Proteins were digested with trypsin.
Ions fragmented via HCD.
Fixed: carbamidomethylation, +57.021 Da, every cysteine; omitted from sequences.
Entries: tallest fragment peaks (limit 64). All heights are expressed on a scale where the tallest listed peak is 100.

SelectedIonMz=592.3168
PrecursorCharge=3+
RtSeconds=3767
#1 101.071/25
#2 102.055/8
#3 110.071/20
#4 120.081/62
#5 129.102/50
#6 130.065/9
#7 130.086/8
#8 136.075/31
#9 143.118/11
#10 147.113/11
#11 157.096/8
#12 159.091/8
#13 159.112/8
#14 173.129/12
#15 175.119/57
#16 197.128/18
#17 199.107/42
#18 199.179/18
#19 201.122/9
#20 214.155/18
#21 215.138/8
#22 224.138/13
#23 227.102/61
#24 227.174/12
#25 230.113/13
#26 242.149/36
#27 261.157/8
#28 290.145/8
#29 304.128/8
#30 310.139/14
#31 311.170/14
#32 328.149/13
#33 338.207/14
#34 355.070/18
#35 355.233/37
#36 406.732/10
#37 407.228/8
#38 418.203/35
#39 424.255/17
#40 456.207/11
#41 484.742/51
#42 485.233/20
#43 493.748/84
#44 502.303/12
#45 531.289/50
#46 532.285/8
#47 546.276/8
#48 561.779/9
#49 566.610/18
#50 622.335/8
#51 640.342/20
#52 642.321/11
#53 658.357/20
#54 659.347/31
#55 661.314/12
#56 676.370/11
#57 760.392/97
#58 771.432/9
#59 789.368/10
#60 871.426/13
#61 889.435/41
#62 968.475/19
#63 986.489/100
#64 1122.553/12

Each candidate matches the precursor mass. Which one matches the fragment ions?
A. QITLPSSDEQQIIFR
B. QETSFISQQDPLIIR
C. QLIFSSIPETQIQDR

The answer is C.

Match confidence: very high, 99%
Identified fragments: 101.071 is a1+; 102.055 is imm(E); 120.081 is imm(F); 173.129 is SI-CO internal; 175.119 is y1+; 199.107 is PE-CO internal; 199.179 is LI-CO internal; 201.122 is SI internal; 214.155 is a2+; 224.138 is b2-H2O+; 227.102 is PE internal; 227.174 is LI internal; 230.113 is TQ internal; 242.149 is b2+; 261.157 is IF internal; 290.145 is y2+; 310.139 is PET-H2O internal; 328.149 is PET internal; 338.207 is b3-NH3+; 355.233 is b3+; 418.203 is y3+; 456.207 is PETQ internal; 484.742 is y8-H2O++; 485.233 is y8-NH3++; 493.748 is y8++; 502.303 is b4+; 531.289 is y4+; 642.321 is y5-NH3+; 658.357 is b6-H2O+; 659.347 is y5+; 676.370 is b6+; 760.392 is y6+; 771.432 is b7-H2O+; 871.426 is y7-H2O+; 889.435 is y7+; 968.475 is y8-H2O+; 986.489 is y8+